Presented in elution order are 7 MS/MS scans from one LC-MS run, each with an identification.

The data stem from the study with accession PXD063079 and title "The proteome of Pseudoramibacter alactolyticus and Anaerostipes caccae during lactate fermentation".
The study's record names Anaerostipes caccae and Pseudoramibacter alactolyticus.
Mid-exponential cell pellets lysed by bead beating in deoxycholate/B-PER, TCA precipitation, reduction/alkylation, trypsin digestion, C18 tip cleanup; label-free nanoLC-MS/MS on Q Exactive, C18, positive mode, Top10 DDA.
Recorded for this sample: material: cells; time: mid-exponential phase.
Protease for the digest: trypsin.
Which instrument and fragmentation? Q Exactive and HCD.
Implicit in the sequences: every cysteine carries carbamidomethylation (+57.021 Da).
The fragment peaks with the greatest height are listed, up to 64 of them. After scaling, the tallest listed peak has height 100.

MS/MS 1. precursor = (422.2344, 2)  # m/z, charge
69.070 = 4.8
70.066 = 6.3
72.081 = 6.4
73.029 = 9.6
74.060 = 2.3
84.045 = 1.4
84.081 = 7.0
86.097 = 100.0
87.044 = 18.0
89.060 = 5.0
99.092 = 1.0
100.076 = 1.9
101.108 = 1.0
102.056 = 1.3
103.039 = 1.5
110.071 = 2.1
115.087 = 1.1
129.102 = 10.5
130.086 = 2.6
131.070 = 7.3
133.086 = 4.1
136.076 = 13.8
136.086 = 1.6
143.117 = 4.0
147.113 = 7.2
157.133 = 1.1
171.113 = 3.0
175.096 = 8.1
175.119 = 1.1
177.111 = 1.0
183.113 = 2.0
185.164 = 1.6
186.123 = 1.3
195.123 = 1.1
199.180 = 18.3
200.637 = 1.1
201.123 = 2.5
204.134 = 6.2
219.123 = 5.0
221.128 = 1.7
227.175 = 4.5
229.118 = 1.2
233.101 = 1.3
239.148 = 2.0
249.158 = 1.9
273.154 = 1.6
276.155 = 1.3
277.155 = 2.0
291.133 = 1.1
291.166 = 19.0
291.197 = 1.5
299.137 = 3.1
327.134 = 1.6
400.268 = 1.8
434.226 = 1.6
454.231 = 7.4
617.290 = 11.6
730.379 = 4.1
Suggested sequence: ILYYSGK, probability 0.99
Marked peaks:
69.070 = 4.8 unknown
70.066 = 6.3 unknown
72.081 = 6.4 unknown
73.029 = 9.6 unknown
74.060 = 2.3 unknown
84.045 = 1.4 unknown
84.081 = 7.0 immonium K-NH3
86.097 = 100.0 immonium L/I
87.044 = 18.0 unknown
89.060 = 5.0 unknown
99.092 = 1.0 unknown
100.076 = 1.9 unknown
101.108 = 1.0 immonium K
102.056 = 1.3 unknown
103.039 = 1.5 unknown
110.071 = 2.1 unknown
115.087 = 1.1 unknown
129.102 = 10.5 y1-H2O
130.086 = 2.6 y1-NH3
131.070 = 7.3 unknown
133.086 = 4.1 unknown
136.076 = 13.8 immonium Y
136.086 = 1.6 unknown
143.117 = 4.0 unknown
147.113 = 7.2 y1
157.133 = 1.1 unknown
171.113 = 3.0 unknown
175.096 = 8.1 unknown
175.119 = 1.1 unknown
177.111 = 1.0 unknown
183.113 = 2.0 unknown
185.164 = 1.6 unknown
186.123 = 1.3 y2-H2O
195.123 = 1.1 unknown
199.180 = 18.3 a2
200.637 = 1.1 unknown
201.123 = 2.5 unknown
204.134 = 6.2 y2
219.123 = 5.0 unknown
221.128 = 1.7 unknown
227.175 = 4.5 b2
229.118 = 1.2 unknown
233.101 = 1.3 unknown
239.148 = 2.0 unknown
249.158 = 1.9 internal-LY-CO
273.154 = 1.6 y3-H2O
276.155 = 1.3 unknown
277.155 = 2.0 internal-LY
291.133 = 1.1 unknown
291.166 = 19.0 y3
291.197 = 1.5 unknown
299.137 = 3.1 internal-YY-CO
327.134 = 1.6 internal-YY
400.268 = 1.8 unknown
434.226 = 1.6 unknown
454.231 = 7.4 y4
617.290 = 11.6 y5
730.379 = 4.1 y6

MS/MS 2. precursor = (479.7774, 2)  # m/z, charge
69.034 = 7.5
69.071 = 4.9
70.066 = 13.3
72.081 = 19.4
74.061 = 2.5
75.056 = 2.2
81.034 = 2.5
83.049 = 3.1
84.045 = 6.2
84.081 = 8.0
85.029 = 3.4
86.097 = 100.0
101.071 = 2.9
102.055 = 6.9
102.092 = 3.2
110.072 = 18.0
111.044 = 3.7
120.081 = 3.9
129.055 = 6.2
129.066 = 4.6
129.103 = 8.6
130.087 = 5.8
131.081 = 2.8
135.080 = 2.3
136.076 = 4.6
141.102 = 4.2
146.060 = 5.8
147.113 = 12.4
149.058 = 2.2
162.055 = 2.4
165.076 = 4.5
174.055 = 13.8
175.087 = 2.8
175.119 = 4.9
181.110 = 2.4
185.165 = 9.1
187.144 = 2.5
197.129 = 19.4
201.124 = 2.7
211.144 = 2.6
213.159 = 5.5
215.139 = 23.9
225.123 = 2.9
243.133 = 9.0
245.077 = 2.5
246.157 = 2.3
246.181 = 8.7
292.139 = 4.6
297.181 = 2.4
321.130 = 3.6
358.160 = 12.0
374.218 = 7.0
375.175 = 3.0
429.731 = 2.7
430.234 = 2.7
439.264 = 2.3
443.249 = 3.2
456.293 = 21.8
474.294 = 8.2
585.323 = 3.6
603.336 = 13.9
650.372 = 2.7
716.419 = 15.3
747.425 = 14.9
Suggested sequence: EILEDIVK, probability 0.98
Marked peaks:
69.034 = 7.5 unknown
69.071 = 4.9 unknown
70.066 = 13.3 unknown
72.081 = 19.4 immonium V
74.061 = 2.5 unknown
75.056 = 2.2 unknown
81.034 = 2.5 unknown
83.049 = 3.1 unknown
84.045 = 6.2 immonium E-H2O
84.081 = 8.0 immonium K-NH3
85.029 = 3.4 unknown
86.097 = 100.0 immonium L/I
101.071 = 2.9 unknown
102.055 = 6.9 a1
102.092 = 3.2 unknown
110.072 = 18.0 unknown
111.044 = 3.7 unknown
120.081 = 3.9 unknown
129.055 = 6.2 unknown
129.066 = 4.6 unknown
129.103 = 8.6 y1-H2O
130.087 = 5.8 y1-NH3
131.081 = 2.8 unknown
135.080 = 2.3 unknown
136.076 = 4.6 unknown
141.102 = 4.2 unknown
146.060 = 5.8 unknown
147.113 = 12.4 y1
149.058 = 2.2 unknown
162.055 = 2.4 unknown
165.076 = 4.5 unknown
174.055 = 13.8 unknown
175.087 = 2.8 unknown
175.119 = 4.9 unknown
181.110 = 2.4 unknown
185.165 = 9.1 internal-IV-CO
187.144 = 2.5 unknown
197.129 = 19.4 unknown
201.124 = 2.7 unknown
211.144 = 2.6 unknown
213.159 = 5.5 internal-IV
215.139 = 23.9 a2
225.123 = 2.9 b2-H2O
243.133 = 9.0 b2
245.077 = 2.5 internal-ED
246.157 = 2.3 unknown
246.181 = 8.7 y2
292.139 = 4.6 unknown
297.181 = 2.4 unknown
321.130 = 3.6 unknown
358.160 = 12.0 internal-LED
374.218 = 7.0 unknown
375.175 = 3.0 unknown
429.731 = 2.7 unknown
430.234 = 2.7 unknown
439.264 = 2.3 unknown
443.249 = 3.2 unknown
456.293 = 21.8 unknown
474.294 = 8.2 y4
585.323 = 3.6 y5-H2O
603.336 = 13.9 y5
650.372 = 2.7 unknown
716.419 = 15.3 y6
747.425 = 14.9 unknown

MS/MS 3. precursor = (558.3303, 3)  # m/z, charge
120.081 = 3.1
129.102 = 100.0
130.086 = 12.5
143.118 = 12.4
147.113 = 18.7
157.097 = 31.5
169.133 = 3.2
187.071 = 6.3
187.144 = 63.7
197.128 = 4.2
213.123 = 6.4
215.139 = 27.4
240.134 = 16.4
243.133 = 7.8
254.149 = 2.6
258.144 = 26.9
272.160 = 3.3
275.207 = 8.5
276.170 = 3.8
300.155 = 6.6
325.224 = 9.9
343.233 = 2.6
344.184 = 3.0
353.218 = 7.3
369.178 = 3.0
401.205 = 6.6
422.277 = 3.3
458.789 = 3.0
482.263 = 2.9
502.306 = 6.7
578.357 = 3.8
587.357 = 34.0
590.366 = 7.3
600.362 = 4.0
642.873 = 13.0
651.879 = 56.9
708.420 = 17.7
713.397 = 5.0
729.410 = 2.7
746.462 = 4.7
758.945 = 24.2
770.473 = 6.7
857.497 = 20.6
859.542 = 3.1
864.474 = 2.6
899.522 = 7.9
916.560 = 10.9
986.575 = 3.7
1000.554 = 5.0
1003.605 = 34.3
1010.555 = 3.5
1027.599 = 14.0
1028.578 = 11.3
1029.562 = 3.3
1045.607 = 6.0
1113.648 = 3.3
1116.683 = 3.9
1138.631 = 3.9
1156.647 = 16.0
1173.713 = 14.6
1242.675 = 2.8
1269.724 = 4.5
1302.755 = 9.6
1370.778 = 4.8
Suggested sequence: GVTLEGISGLRPAFKK, probability 0.99
Marked peaks:
120.081 = 3.1 immonium F
129.102 = 100.0 a2
130.086 = 12.5 y1-NH3
143.118 = 12.4 unknown
147.113 = 18.7 y1
157.097 = 31.5 b2
169.133 = 3.2 unknown
187.071 = 6.3 internal-EG
187.144 = 63.7 internal-TL-CO
197.128 = 4.2 internal-TL-H2O
213.123 = 6.4 unknown
215.139 = 27.4 internal-TL
240.134 = 16.4 b3-H2O
243.133 = 7.8 internal-LE
254.149 = 2.6 unknown
258.144 = 26.9 b3
272.160 = 3.3 unknown
275.207 = 8.5 y2
276.170 = 3.8 internal-FK
300.155 = 6.6 internal-LEG
325.224 = 9.9 unknown
343.233 = 2.6 unknown
344.184 = 3.0 internal-TLE
353.218 = 7.3 b4-H2O
369.178 = 3.0 unknown
401.205 = 6.6 internal-TLEG
422.277 = 3.3 y3
458.789 = 3.0 y8++
482.263 = 2.9 b5-H2O
502.306 = 6.7 y9++
578.357 = 3.8 y11-H2O++
587.357 = 34.0 y11++
590.366 = 7.3 y5
600.362 = 4.0 unknown
642.873 = 13.0 y12-H2O++
651.879 = 56.9 y12++
708.420 = 17.7 y13++
713.397 = 5.0 unknown
729.410 = 2.7 unknown
746.462 = 4.7 y6
758.945 = 24.2 y14++
770.473 = 6.7 unknown
857.497 = 20.6 unknown
859.542 = 3.1 y7
864.474 = 2.6 unknown
899.522 = 7.9 unknown
916.560 = 10.9 unknown
986.575 = 3.7 y9-NH3
1000.554 = 5.0 unknown
1003.605 = 34.3 y9
1010.555 = 3.5 unknown
1027.599 = 14.0 unknown
1028.578 = 11.3 unknown
1029.562 = 3.3 unknown
1045.607 = 6.0 unknown
1113.648 = 3.3 unknown
1116.683 = 3.9 y10
1138.631 = 3.9 unknown
1156.647 = 16.0 unknown
1173.713 = 14.6 y11
1242.675 = 2.8 unknown
1269.724 = 4.5 unknown
1302.755 = 9.6 y12
1370.778 = 4.8 unknown

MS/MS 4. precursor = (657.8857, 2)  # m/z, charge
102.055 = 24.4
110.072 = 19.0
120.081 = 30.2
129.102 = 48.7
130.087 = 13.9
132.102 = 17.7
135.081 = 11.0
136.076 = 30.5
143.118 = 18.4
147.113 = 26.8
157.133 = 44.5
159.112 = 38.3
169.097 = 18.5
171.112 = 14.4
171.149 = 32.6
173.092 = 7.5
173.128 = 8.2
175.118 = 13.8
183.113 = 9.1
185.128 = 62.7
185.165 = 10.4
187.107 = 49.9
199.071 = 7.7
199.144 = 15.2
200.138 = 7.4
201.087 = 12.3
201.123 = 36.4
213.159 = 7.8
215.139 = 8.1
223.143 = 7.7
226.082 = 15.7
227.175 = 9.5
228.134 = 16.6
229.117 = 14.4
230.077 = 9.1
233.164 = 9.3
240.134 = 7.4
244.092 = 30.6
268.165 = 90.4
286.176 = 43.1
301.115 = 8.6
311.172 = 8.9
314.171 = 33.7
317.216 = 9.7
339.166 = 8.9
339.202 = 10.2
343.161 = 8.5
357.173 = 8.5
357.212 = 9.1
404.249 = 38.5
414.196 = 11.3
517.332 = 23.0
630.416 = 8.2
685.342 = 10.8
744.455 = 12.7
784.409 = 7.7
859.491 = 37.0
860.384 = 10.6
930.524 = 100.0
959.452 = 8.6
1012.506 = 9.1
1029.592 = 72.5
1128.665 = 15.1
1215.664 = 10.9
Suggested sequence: VSVVADNIISAVK, probability 0.99
Marked peaks:
102.055 = 24.4 unknown
110.072 = 19.0 unknown
120.081 = 30.2 unknown
129.102 = 48.7 y1-H2O
130.087 = 13.9 y1-NH3
132.102 = 17.7 unknown
135.081 = 11.0 unknown
136.076 = 30.5 unknown
143.118 = 18.4 internal-VA-CO
147.113 = 26.8 y1
157.133 = 44.5 unknown
159.112 = 38.3 a2
169.097 = 18.5 b2-H2O
171.112 = 14.4 internal-VA
171.149 = 32.6 internal-VV-CO
173.092 = 7.5 unknown
173.128 = 8.2 internal-IS-CO
175.118 = 13.8 unknown
183.113 = 9.1 internal-IS-H2O
185.128 = 62.7 unknown
185.165 = 10.4 unknown
187.107 = 49.9 b2
199.071 = 7.7 unknown
199.144 = 15.2 internal-VV
200.138 = 7.4 internal-NI-CO
201.087 = 12.3 unknown
201.123 = 36.4 internal-IS
213.159 = 7.8 unknown
215.139 = 8.1 unknown
223.143 = 7.7 unknown
226.082 = 15.7 unknown
227.175 = 9.5 internal-II
228.134 = 16.6 internal-NI
229.117 = 14.4 unknown
230.077 = 9.1 internal-DN
233.164 = 9.3 unknown
240.134 = 7.4 unknown
244.092 = 30.6 unknown
268.165 = 90.4 b3-H2O
286.176 = 43.1 b3
301.115 = 8.6 internal-ADN
311.172 = 8.9 unknown
314.171 = 33.7 unknown
317.216 = 9.7 y3
339.166 = 8.9 unknown
339.202 = 10.2 unknown
343.161 = 8.5 internal-DNI
357.173 = 8.5 unknown
357.212 = 9.1 internal-SVVA
404.249 = 38.5 y4
414.196 = 11.3 internal-ADNI
517.332 = 23.0 y5
630.416 = 8.2 y6
685.342 = 10.8 b7
744.455 = 12.7 y7
784.409 = 7.7 unknown
859.491 = 37.0 y8
860.384 = 10.6 unknown
930.524 = 100.0 y9
959.452 = 8.6 unknown
1012.506 = 9.1 unknown
1029.592 = 72.5 y10
1128.665 = 15.1 y11
1215.664 = 10.9 unknown

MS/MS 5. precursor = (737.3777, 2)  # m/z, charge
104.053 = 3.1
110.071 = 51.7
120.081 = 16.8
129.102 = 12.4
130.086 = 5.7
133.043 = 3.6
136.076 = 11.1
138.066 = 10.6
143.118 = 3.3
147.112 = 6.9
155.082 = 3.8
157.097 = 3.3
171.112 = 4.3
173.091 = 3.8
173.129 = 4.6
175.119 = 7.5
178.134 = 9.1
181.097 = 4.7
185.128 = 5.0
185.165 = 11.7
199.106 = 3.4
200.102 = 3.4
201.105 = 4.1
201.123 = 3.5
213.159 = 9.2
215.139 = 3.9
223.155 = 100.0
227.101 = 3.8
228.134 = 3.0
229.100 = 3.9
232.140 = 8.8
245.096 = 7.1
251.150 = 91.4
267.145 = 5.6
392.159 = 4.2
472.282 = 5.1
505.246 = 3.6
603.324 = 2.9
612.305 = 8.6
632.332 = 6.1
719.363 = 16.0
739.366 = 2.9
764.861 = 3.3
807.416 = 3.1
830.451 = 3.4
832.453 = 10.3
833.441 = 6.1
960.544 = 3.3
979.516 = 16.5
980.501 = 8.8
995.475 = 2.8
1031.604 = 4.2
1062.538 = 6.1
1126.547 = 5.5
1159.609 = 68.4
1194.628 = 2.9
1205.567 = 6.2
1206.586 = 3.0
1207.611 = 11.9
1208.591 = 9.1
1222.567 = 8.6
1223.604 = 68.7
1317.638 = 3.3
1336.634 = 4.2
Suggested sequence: HLPM[+15.9949]FLSGLTEGR, probability 0.99
Marked peaks:
104.053 = 3.1 immonium M
110.071 = 51.7 immonium H
120.081 = 16.8 immonium F
129.102 = 12.4 unknown
130.086 = 5.7 unknown
133.043 = 3.6 unknown
136.076 = 11.1 unknown
138.066 = 10.6 unknown
143.118 = 3.3 internal-GL-CO
147.112 = 6.9 unknown
155.082 = 3.8 unknown
157.097 = 3.3 unknown
171.112 = 4.3 internal-GL
173.091 = 3.8 unknown
173.129 = 4.6 internal-LS-CO
175.119 = 7.5 y1
178.134 = 9.1 unknown
181.097 = 4.7 unknown
185.128 = 5.0 unknown
185.165 = 11.7 unknown
199.106 = 3.4 unknown
200.102 = 3.4 unknown
201.105 = 4.1 unknown
201.123 = 3.5 internal-LS
213.159 = 9.2 unknown
215.139 = 3.9 internal-LT
223.155 = 100.0 a2
227.101 = 3.8 unknown
228.134 = 3.0 unknown
229.100 = 3.9 unknown
232.140 = 8.8 y2
245.096 = 7.1 internal-PM[+15.9949]
251.150 = 91.4 b2
267.145 = 5.6 unknown
392.159 = 4.2 internal-PM[+15.9949]F
472.282 = 5.1 unknown
505.246 = 3.6 internal-LPM[+15.9949]F
603.324 = 2.9 unknown
612.305 = 8.6 y11++
632.332 = 6.1 y6
719.363 = 16.0 y7
739.366 = 2.9 unknown
764.861 = 3.3 unknown
807.416 = 3.1 unknown
830.451 = 3.4 unknown
832.453 = 10.3 y8
833.441 = 6.1 unknown
960.544 = 3.3 unknown
979.516 = 16.5 y9
980.501 = 8.8 unknown
995.475 = 2.8 unknown
1031.604 = 4.2 unknown
1062.538 = 6.1 unknown
1126.547 = 5.5 y10
1159.609 = 68.4 y11-CH4SO
1194.628 = 2.9 unknown
1205.567 = 6.2 unknown
1206.586 = 3.0 y11-NH3
1207.611 = 11.9 unknown
1208.591 = 9.1 unknown
1222.567 = 8.6 unknown
1223.604 = 68.7 y11
1317.638 = 3.3 unknown
1336.634 = 4.2 unknown

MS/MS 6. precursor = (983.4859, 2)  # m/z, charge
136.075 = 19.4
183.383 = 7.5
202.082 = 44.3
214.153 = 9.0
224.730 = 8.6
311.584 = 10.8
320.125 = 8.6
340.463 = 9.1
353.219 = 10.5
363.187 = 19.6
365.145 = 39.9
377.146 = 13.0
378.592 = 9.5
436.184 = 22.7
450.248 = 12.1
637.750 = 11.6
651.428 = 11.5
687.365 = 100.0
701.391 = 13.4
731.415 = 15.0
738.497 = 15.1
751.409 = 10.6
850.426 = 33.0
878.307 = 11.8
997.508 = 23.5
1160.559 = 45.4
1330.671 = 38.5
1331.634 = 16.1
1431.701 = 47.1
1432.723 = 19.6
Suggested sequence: SNYAVTGLYFYPAGVSEK, probability 0.99
Marked peaks:
136.075 = 19.4 immonium Y
183.383 = 7.5 unknown
202.082 = 44.3 b2
214.153 = 9.0 unknown
224.730 = 8.6 unknown
311.584 = 10.8 unknown
320.125 = 8.6 unknown
340.463 = 9.1 unknown
353.219 = 10.5 unknown
363.187 = 19.6 y3
365.145 = 39.9 b3
377.146 = 13.0 unknown
378.592 = 9.5 unknown
436.184 = 22.7 b4
450.248 = 12.1 unknown
637.750 = 11.6 unknown
651.428 = 11.5 unknown
687.365 = 100.0 y7
701.391 = 13.4 unknown
731.415 = 15.0 unknown
738.497 = 15.1 unknown
751.409 = 10.6 unknown
850.426 = 33.0 y8
878.307 = 11.8 unknown
997.508 = 23.5 y9
1160.559 = 45.4 y10
1330.671 = 38.5 y12
1331.634 = 16.1 unknown
1431.701 = 47.1 y13
1432.723 = 19.6 unknown

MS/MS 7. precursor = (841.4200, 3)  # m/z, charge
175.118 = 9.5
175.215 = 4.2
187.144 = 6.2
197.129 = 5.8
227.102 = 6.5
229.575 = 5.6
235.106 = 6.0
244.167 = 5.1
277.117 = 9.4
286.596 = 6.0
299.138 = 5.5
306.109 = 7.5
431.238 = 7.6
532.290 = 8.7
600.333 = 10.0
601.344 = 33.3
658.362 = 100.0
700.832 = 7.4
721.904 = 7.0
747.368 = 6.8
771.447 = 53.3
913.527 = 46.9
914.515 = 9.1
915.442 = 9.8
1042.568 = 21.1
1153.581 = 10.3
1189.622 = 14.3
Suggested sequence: GKETLAAEDISAM[+15.9949]FEAAIGGIQQR, probability 0.90
Marked peaks:
175.118 = 9.5 y1
175.215 = 4.2 unknown
187.144 = 6.2 unknown
197.129 = 5.8 unknown
227.102 = 6.5 unknown
229.575 = 5.6 unknown
235.106 = 6.0 unknown
244.167 = 5.1 unknown
277.117 = 9.4 internal-FE
286.596 = 6.0 unknown
299.138 = 5.5 unknown
306.109 = 7.5 internal-SAM[+15.9949]
431.238 = 7.6 y3
532.290 = 8.7 unknown
600.333 = 10.0 b6
601.344 = 33.3 y5
658.362 = 100.0 y6
700.832 = 7.4 unknown
721.904 = 7.0 unknown
747.368 = 6.8 unknown
771.447 = 53.3 y7
913.527 = 46.9 y9
914.515 = 9.1 unknown
915.442 = 9.8 b9
1042.568 = 21.1 y10
1153.581 = 10.3 unknown
1189.622 = 14.3 y11